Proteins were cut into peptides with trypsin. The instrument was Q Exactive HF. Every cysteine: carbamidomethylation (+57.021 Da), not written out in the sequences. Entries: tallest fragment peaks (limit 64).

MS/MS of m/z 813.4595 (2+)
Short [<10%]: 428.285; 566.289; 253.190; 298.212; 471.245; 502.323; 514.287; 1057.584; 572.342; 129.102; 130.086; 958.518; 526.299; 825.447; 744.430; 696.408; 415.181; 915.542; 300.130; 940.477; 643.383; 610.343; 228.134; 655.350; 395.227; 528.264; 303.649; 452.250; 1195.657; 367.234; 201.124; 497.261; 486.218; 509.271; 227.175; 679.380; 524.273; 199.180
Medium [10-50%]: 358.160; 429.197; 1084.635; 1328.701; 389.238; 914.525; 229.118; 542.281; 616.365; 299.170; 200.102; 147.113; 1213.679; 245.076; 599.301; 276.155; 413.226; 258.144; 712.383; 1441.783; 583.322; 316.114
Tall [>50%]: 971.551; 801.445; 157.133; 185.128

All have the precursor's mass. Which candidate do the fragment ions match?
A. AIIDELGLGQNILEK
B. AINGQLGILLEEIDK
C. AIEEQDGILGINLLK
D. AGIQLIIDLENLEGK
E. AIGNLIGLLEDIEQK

A, i.e. AIIDELGLGQNILEK.

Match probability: 99%
What each peak is:
y1: 147.113
y2: 276.155
y3: 389.238
y4: 502.323
y5: 616.365
y6: 744.430
y7: 801.445
y8: 914.525
y9: 971.551
y10: 1084.635
y11: 1213.679
y12: 1328.701
y13: 1441.783
b2: 185.128
b3: 298.212
b5: 542.281
b7: 712.383
y1-18: 129.102
y1-17: 130.086
y2-18: 258.144
y11-18: 1195.657
b4-18: 395.227
b5-18: 524.273
a2: 157.133
a5: 514.287
II-28 internal: 199.180
ID-28 internal: 201.124
II internal: 227.175
NI internal: 228.134
ID internal: 229.118
DE internal: 245.076
GQN internal: 300.130
IDE internal: 358.160
DELG internal: 415.181
IIDE internal: 471.245
Probable second peptide in the scan: AQVIGETDNLNQVVSDIAGSPAIK (3+, m/z 813.76): b2 200.102, b3 299.170, y4 428.285, y6 572.342, y10 958.518, y11 1057.584